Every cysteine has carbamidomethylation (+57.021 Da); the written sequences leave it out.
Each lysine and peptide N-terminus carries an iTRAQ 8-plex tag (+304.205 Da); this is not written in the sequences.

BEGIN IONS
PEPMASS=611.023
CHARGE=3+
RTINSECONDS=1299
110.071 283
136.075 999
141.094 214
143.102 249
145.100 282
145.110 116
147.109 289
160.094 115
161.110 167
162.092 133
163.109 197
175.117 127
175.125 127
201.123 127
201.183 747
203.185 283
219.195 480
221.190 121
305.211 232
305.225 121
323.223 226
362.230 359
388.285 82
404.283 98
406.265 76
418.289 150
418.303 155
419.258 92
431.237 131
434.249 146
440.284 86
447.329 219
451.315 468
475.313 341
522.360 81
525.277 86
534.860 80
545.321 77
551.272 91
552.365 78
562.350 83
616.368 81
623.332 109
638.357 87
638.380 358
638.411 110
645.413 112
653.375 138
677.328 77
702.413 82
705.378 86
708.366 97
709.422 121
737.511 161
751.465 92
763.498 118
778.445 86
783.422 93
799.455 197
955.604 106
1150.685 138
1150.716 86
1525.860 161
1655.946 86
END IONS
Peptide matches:
* GYLLYGPPGTGK 0.85
Elemental formula: C72[13C]14H135N19[15N]2O22
Explained intensity: 22%
Cleavages seen: 4 of 11
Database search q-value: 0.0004
Order not fixed by the main ion series: Y2-L3, Y5-G11
Peak assignments:
Imm-Y	136.075
y1	451.315
b1	362.230
b3	638.380
intact tag	305.211
b4	751.465

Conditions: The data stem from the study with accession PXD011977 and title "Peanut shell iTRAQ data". Biological source: Arachis hypogaea. Proteins were subjected to digestion with trypsin. Which instrument? TripleTOF 5600.